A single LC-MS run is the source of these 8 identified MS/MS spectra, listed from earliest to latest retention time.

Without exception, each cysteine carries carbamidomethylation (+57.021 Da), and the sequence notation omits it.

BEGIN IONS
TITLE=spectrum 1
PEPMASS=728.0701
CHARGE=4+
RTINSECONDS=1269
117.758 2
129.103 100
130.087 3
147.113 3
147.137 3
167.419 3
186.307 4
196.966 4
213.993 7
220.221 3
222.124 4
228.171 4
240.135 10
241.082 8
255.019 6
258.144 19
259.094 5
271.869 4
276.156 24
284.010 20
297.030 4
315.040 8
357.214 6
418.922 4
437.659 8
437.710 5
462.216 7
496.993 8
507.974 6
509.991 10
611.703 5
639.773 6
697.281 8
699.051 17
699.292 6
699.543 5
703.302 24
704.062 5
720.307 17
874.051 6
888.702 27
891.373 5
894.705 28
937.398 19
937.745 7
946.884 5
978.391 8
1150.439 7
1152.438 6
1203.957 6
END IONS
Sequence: VKEEEEEKEEEKDKGDEEEEGEEK
Est. probability: 0.90
Modifications: none
Molecular formula: C117H185N29O57
Precursor error: +1.5 ppm
Protein: Calnexin (CANX, P27824)
Taxon: Homo sapiens
Precursor neutral mass: 2908.251 Da
Peak identities: 147.113 y1 | 276.156 y2 | 462.216 y4 | 720.307 y6 | 978.391 y8 | 1150.439 y10 | 639.773 y11 2+ | 697.281 y12 2+ | 894.705 y22 3+ | 937.398 y23 3+ | 703.302 y23 4+ | 228.171 b2 | 357.214 b3 | 129.103 y1-H2O | 130.087 y1-NH3 | 258.144 y2-H2O

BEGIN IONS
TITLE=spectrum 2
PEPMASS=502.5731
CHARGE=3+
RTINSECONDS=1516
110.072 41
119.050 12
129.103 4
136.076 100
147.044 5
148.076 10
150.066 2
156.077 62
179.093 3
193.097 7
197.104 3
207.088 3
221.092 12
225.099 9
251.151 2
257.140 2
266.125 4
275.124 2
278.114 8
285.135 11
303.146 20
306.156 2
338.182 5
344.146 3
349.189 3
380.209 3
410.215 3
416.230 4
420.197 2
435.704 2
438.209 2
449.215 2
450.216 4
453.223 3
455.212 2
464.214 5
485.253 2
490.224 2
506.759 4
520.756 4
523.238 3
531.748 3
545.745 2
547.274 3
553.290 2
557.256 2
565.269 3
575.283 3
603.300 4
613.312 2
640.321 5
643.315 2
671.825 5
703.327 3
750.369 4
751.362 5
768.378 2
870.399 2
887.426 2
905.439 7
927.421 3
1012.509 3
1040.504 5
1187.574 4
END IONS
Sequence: YGGVSHHQSHLFH
Est. probability: 0.99
Modifications: none
Molecular formula: C68H92N22O18
Precursor error: +1.0 ppm
Protein: Carbohydrate sulfotransferase 9 (CHST9, Q7L1S5)
Taxon: Homo sapiens
Precursor neutral mass: 1504.697 Da
Peak identities: 156.077 y1 | 303.146 y2 | 416.230 y3 | 553.290 y4 | 640.321 y5 | 768.378 y6 | 905.439 y7 | 453.223 y7 2+ | 565.269 y9 2+ | 643.315 y11 2+ | 671.825 y12 2+ | 221.092 b2 | 278.114 b3 | 464.214 b5 | 545.745 b10 2+ | 285.135 y2-H2O | 750.369 y6-H2O | 887.426 y7-H2O | 193.097 a2 | 197.104 int(SH-CO) | 207.088 int(SH-H2O) | 225.099 int(SH) | 251.151 int(HL) | 266.125 int(HQ) | 275.124 int(HH) | 338.182 int(SHL) | 485.253 int(SHLF) | 110.072 immonium H | 136.076 immonium Y

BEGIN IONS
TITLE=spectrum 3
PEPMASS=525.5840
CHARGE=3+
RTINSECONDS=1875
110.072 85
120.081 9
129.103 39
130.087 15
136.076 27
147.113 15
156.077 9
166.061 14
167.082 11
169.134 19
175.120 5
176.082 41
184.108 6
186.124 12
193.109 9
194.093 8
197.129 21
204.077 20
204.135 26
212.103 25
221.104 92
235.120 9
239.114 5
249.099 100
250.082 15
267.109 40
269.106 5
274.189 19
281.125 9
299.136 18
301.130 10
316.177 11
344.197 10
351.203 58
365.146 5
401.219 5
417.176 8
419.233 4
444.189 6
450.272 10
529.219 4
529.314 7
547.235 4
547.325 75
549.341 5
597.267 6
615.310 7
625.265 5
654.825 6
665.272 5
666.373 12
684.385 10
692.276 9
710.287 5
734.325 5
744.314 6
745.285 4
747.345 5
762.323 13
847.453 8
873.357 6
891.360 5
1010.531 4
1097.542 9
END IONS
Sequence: EHPNSYYHPVFGK
Est. probability: 0.99
Modifications: none
Molecular formula: C74H99N19O20
Precursor error: -0.8 ppm
Precursor neutral mass: 1573.730 Da
Peak identities: 147.113 y1 | 204.135 y2 | 351.203 y3 | 450.272 y4 | 547.325 y5 | 684.385 y6 | 847.453 y7 | 1097.542 y9 | 654.825 y11 2+ | 267.109 b2 | 891.360 b7 | 129.103 y1-H2O | 130.087 y1-NH3 | 186.124 y2-H2O | 249.099 b2-H2O | 710.287 b6-H2O | 873.357 b7-H2O | 239.114 a2 | 169.134 int(PV-CO) | 184.108 int(PN-CO) | 197.129 int(PV) | 212.103 int(PN) | 235.120 int(HP) | 281.125 int(PNS-H2O) | 299.136 int(PNS) | 301.130 int(YH) | 344.197 int(PVF) | 365.146 int(NSY) | 401.219 int(PVFG) | 625.265 int(PNSYY) | 762.323 int(PNSYYH) | 110.072 immonium H | 120.081 immonium F | 136.076 immonium Y

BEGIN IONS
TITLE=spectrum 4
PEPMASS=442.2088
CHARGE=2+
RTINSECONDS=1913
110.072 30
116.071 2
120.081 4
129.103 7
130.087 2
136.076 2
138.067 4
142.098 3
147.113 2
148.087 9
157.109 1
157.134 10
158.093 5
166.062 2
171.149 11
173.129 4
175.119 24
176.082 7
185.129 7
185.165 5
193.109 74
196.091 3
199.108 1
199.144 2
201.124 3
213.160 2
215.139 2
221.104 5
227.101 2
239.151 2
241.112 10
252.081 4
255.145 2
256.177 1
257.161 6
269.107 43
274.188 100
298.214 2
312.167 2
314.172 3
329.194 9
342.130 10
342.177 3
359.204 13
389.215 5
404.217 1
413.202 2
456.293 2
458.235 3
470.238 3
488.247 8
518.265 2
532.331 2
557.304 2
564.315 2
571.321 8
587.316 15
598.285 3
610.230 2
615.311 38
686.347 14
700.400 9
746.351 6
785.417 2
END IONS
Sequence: HMPEDVR
Est. probability: 0.99
Modifications: none
Molecular formula: C36H58N12O12S
Precursor error: +1.4 ppm
Protein: Carbohydrate sulfotransferase 9 (CHST9, Q7L1S5)
Taxon: Homo sapiens
Precursor neutral mass: 882.403 Da
Peak identities: 175.119 y1 | 274.188 y2 | 389.215 y3 | 615.311 y5 | 746.351 y6 | 269.107 b2 | 610.230 b5 | 157.109 y1-H2O | 158.093 y1-NH3 | 256.177 y2-H2O | 257.161 y2-NH3 | 598.285 y5-NH3 | 241.112 a2 | 199.108 int(PE-CO) | 227.101 int(PE) | 342.130 int(PED) | 110.072 immonium H

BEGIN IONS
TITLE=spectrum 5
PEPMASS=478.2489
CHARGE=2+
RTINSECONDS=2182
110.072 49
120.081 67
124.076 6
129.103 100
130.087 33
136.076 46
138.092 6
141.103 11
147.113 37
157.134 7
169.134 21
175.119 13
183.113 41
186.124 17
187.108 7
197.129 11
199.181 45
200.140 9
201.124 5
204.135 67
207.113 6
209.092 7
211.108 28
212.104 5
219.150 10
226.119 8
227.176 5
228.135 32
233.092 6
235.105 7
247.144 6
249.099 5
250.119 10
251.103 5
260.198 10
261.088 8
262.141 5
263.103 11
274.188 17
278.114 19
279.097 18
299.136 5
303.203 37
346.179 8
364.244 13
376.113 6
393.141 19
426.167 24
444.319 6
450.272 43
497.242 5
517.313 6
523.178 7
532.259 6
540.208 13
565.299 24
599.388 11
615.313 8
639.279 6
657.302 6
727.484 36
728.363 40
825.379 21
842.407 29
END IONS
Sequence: INYDFVGK
Est. probability: 0.99
Modifications: none
Molecular formula: C45H66N10O13
Precursor error: +2.3 ppm
Protein: Carbohydrate sulfotransferase 9 (CHST9, Q7L1S5)
Taxon: Homo sapiens
Precursor neutral mass: 954.483 Da
Peak identities: 147.113 y1 | 204.135 y2 | 303.203 y3 | 450.272 y4 | 565.299 y5 | 728.363 y6 | 842.407 y7 | 228.135 b2 | 129.103 y1-H2O | 130.087 y1-NH3 | 186.124 y2-H2O | 187.108 y2-NH3 | 825.379 y7-NH3 | 211.108 b2-NH3 | 200.140 a2 | 219.150 int(FV-CO) | 247.144 int(FV) | 250.119 int(NY-CO) | 251.103 int(YD-CO) | 263.103 int(DF) | 278.114 int(NY) | 279.097 int(YD) | 393.141 int(NYD) | 426.167 int(YDF) | 540.208 int(NYDF) | 120.081 immonium F | 136.076 immonium Y

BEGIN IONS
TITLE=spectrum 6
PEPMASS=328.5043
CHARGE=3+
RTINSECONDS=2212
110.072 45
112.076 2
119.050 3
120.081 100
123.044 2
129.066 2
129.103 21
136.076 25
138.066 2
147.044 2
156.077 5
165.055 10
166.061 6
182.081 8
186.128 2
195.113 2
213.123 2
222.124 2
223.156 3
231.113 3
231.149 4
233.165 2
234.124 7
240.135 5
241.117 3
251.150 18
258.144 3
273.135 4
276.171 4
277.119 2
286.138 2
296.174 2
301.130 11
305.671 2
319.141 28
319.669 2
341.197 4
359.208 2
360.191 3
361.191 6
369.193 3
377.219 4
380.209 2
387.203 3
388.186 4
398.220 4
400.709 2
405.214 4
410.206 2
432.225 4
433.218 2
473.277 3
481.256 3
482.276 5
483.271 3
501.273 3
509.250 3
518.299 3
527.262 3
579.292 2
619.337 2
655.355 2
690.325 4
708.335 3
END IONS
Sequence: FKEFIHY
Est. probability: 0.99
Modifications: none
Molecular formula: C50H66N10O11
Precursor error: -0.2 ppm
Protein: Carbohydrate sulfotransferase 9 (CHST9, Q7L1S5)
Taxon: Homo sapiens
Precursor neutral mass: 982.491 Da
Peak identities: 182.081 y1 | 319.141 y2 | 432.225 y3 | 579.292 y4 | 708.335 y5 | 276.171 b2 | 405.214 b3 | 301.130 y2-H2O | 690.325 y5-H2O | 410.206 y6-NH3 2+ | 387.203 b3-H2O | 388.186 b3-NH3 | 377.219 a3 | 223.156 int(IH-CO) | 240.135 int(KE-H2O) | 251.150 int(IH) | 258.144 int(KE) | 277.119 int(EF) | 398.220 int(FIH) | 518.299 int(KEFI) | 527.262 int(EFIH) | 110.072 immonium H | 120.081 immonium F | 136.076 immonium Y

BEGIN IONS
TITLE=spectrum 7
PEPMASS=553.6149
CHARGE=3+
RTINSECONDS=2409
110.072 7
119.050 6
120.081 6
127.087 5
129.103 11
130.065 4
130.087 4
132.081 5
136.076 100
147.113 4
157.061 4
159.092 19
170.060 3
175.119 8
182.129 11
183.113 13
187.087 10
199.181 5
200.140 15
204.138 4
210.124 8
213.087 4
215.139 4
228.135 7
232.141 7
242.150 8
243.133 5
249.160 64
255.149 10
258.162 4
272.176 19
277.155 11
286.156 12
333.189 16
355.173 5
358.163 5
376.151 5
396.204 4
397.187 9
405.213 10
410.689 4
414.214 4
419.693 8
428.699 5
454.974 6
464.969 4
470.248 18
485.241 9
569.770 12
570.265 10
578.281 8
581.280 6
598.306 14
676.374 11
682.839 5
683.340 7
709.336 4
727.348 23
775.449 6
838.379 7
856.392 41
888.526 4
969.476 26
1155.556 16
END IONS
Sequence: YLQVWIEEQHTGR
Est. probability: 0.99
Modifications: none
Molecular formula: C75H111N21O22
Precursor error: +1.0 ppm
Protein: Carbohydrate sulfotransferase 9 (CHST9, Q7L1S5)
Taxon: Homo sapiens
Precursor neutral mass: 1657.823 Da
Peak identities: 175.119 y1 | 232.141 y2 | 333.189 y3 | 470.248 y4 | 598.306 y5 | 727.348 y6 | 856.392 y7 | 428.699 y7 2+ | 969.476 y8 | 485.241 y8 2+ | 1155.556 y9 | 578.281 y9 2+ | 277.155 b2 | 405.213 b3 | 581.280 y5-NH3 | 709.336 y6-H2O | 355.173 y6-H2O 2+ | 838.379 y7-H2O | 419.693 y7-H2O 2+ | 569.770 y9-NH3 2+ | 682.839 y11-H2O 2+ | 249.160 a2 | 200.140 int(QV-CO) | 215.139 int(IE-CO) | 228.135 int(QV) | 242.150 int(LQ) | 243.133 int(IE) | 258.162 int(VW-CO) | 286.156 int(VW) | 414.214 int(QVW) | 110.072 immonium H | 136.076 immonium Y | 159.092 immonium W | 683.340 y11-H2O 2+ isotope

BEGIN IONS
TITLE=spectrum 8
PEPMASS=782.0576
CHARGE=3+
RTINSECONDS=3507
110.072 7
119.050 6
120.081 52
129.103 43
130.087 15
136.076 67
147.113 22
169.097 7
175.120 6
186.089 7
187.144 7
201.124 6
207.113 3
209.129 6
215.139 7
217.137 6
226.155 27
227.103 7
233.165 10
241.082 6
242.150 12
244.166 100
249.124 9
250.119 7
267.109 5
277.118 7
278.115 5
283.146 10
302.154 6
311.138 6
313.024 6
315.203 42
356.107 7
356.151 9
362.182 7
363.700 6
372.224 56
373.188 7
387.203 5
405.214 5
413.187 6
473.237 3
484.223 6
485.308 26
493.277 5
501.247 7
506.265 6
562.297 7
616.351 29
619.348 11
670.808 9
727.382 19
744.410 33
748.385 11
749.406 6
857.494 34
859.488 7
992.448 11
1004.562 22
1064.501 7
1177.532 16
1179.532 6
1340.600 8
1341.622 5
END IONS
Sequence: KFETLEEDANYFLQMIGAPK
Est. probability: 0.99
Modifications: none
Molecular formula: C107H162N24O33S
Precursor error: +2.3 ppm
Protein: Carbohydrate sulfotransferase 9 (CHST9, Q7L1S5)
Taxon: Homo sapiens
Precursor neutral mass: 2343.151 Da
Peak identities: 147.113 y1 | 244.166 y2 | 315.203 y3 | 372.224 y4 | 485.308 y5 | 616.351 y6 | 744.410 y7 | 857.494 y8 | 1004.562 y9 | 405.214 b3 | 506.265 b4 | 619.348 b5 | 748.385 b6 | 992.448 b8 | 1177.532 b10 | 1340.600 b11 | 670.808 b11 2+ | 129.103 y1-H2O | 130.087 y1-NH3 | 226.155 y2-H2O | 727.382 y7-NH3 | 387.203 b3-H2O | 169.097 int(AP) | 186.089 int(AN) | 187.144 int(TL-CO) | 215.139 int(TL) | 242.150 int(LQ) | 249.124 int(FE-CO) | 250.119 int(NY-CO) | 277.118 int(FE) | 278.115 int(NY) | 283.146 int(YF-CO) | 302.154 int(MIG) | 311.138 int(YF) | 373.188 int(LQM) | 120.081 immonium F | 136.076 immonium Y

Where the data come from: Species: Homo sapiens. Precursor fragmentation: HCD.